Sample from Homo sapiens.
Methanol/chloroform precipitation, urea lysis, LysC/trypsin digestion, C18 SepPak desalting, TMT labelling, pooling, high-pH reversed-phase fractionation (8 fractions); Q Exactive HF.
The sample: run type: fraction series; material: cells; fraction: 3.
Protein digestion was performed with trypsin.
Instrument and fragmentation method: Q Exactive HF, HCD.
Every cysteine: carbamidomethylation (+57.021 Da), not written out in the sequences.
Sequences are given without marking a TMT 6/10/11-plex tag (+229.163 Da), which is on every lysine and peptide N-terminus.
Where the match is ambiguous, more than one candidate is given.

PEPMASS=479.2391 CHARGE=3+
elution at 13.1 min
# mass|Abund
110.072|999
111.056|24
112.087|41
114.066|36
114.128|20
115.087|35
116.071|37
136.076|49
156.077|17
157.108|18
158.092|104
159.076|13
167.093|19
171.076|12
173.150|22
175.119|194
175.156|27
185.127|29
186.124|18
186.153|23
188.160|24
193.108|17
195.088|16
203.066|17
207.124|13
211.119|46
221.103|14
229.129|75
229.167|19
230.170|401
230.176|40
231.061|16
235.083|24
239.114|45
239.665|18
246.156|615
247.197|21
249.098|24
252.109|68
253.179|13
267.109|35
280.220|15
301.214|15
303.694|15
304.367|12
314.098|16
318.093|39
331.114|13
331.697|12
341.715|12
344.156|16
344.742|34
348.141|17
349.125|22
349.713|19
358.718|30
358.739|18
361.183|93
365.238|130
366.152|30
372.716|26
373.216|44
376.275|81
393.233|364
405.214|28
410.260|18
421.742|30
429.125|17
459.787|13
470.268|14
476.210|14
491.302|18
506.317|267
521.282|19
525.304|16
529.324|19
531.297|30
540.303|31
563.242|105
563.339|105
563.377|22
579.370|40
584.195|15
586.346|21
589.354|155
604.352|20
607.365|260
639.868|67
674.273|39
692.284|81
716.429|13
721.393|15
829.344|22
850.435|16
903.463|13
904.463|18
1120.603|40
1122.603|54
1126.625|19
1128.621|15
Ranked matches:
1) YITHESDDAR [99%]
Monoisotopic mass: 1434.6942 Da
Bond coverage: 9 of 9
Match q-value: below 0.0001
Measured neutral mass: 1434.695 Da
Marked peaks: 110.072: imm. H; 246.156: y2; 230.170: whole tag; 393.233: b1; 506.317: b2; 607.365: b3; 175.119: y1; 589.354: b3-H2O; 365.238: a1; 563.242: y5; 158.092: y1-NH3; 361.183: y3; 692.284: y6; 229.129: y2-NH3; 136.076: imm. Y; 211.119: internal TH-CO; 239.114: internal TH; 112.087: imm. R-NH3; 579.370: a3; 674.273: y6-H2O; 318.093: internal SDD; 267.109: internal HE; 372.716: b4²⁺; 249.098: internal HE-H2O; 829.344: y7; 157.108: y1-H2O; 203.066: internal SD; 344.156: y3-NH3; 231.061: internal DD; 476.210: y4; 221.103: internal TH-H2O